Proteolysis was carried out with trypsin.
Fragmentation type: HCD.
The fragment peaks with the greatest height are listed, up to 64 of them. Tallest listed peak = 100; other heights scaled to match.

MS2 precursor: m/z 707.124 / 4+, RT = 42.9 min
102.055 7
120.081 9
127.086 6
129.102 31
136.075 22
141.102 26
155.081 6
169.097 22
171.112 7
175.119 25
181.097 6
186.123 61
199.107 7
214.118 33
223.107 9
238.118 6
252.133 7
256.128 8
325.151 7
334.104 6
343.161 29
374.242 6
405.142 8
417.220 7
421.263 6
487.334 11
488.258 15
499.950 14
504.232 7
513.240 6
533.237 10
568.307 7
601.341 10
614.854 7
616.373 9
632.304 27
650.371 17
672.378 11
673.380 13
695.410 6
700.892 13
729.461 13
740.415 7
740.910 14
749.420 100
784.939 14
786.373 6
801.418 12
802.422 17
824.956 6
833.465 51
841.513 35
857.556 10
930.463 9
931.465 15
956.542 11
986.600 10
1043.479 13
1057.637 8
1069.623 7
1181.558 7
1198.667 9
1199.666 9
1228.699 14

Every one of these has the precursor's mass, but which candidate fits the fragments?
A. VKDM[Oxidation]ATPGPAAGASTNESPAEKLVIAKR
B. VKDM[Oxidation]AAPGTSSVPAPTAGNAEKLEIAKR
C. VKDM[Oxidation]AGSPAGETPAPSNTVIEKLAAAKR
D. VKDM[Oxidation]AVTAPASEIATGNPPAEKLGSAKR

Choose B, VKDM[Oxidation]AAPGTSSVPAPTAGNAEKLEIAKR. b and y ions with a match: 2 for A, 17 for B, 1 for C and 1 for D.

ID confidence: high, 99%
Labelled peaks:
y_14^2+ 749.420
y_16^2+ 833.465
int. PGTS 343.161
b_6 632.304
int. AP-CO 141.102
y_1 175.119
int. AP 169.097
y_12^2+ 650.371
y_15^2+ 784.939
y_14^3+ 499.950
y_11 1228.699
y_14-NH3^2+ 740.910
y_13^2+ 700.892
b_11-H2O 1043.479
y_6 729.461
y_4 487.334
y_8 986.600
y_7 857.556
y_5 616.373
int. PGT 256.128
int. DM[Oxidation]AA 405.142
y_9 1057.637
int. PT 199.107
b_6-CH4SO 568.307
y_11^2+ 614.854
y_14-H2O^2+ 740.415
int. PT-CO 171.112
E immonium 102.055
int. PG-CO 127.086
int. PT-H2O 181.097
int. PG 155.081
int. PGT-H2O 238.118
int. DM[Oxidation]A 334.104
b_8 786.373
y_16-NH3^2+ 824.956